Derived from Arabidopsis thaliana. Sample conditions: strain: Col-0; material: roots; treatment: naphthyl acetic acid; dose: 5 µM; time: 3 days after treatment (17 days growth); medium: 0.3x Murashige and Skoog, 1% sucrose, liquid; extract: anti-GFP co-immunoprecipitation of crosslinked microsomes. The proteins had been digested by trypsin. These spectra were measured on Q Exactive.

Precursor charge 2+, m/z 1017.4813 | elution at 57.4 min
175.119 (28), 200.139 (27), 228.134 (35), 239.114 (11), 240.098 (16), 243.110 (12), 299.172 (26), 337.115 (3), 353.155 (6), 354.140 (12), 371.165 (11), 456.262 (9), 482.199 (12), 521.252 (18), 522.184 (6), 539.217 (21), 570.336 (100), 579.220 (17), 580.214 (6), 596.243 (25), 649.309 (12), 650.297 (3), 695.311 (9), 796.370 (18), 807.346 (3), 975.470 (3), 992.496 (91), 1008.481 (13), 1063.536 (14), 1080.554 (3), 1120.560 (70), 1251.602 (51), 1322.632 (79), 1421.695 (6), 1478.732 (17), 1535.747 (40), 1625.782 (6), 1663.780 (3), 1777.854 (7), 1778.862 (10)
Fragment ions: [(175.119, "y(1) +R"), (521.252, "y(5)"), (649.309, "y(6) +Q"), (796.370, "y(7) +F"), (992.496, "y(9) +PV"), (1063.536, "y(10) +A"), (1120.560, "y(11) +G"), (1251.602, "y(12) +M"), (1322.632, "y(13) +A"), (1421.695, "y(14) +V"), (1478.732, "y(15) +G"), (1535.747, "y(16) +G"), (1663.780, "y(17) +Q"), (1777.854, "y(18) +N"), (371.165, "b(3) +QQN"), (975.470, "y(9)-NH3"), (239.114, "b(2)-H2O"), (240.098, "b(2)-NH3"), (353.155, "b(3)-H2O"), (354.140, "b(3)-NH3"), (482.199, "b(4)-NH3"), (539.217, "b(5)-NH3"), (596.243, "b(6)-NH3"), (695.311, "b(7)-NH3"), (1008.481, "prec-H2O^2+"), (228.134, "GVA internal"), (243.110, "QN internal"), (1778.862, "y(18) isotope")]
Putative peptide: QQNQGGVAMGAPVFQGGMTR (99%)
Modifications: none
Chemical formula: C84H136N28O27S2
Precursor error: -4.5 ppm
Explained intensity: 76%
Backbone bonds with an ion: 14 of 19
Precursor neutral mass: 2032.948 Da
Order taken from the database: P12-V13, G16-T19